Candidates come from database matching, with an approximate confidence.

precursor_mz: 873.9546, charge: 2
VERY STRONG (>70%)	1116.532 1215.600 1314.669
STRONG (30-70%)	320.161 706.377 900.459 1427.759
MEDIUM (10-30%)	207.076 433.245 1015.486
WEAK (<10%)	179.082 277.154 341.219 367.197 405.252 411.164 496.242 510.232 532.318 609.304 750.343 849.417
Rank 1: (carb)-YLIVVTDGHPLEGYK
Certainty: likely, 80%
Close rivals: something unlisted - long shot, 20%
What each peak is:
367.197,y3
496.242,y4
706.377,y6
900.459,y8
1015.486,y9
1116.532,y10
1215.600,y11
1314.669,y12
1427.759,y13
207.076,b1
320.161,b2
433.245,b3
532.318,b4
179.082,a1
405.252,a3
411.164,int. TDGH

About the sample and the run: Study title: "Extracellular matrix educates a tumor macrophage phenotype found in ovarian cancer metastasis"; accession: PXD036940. The sample material stems from Homo sapiens. Sample conditions: clinical group: ovarian cancer metastasis; extract: ECM enrichment, urea solubilization, trypsin digest. Protease used: trypsin. Mass spectrometer: Q Exactive.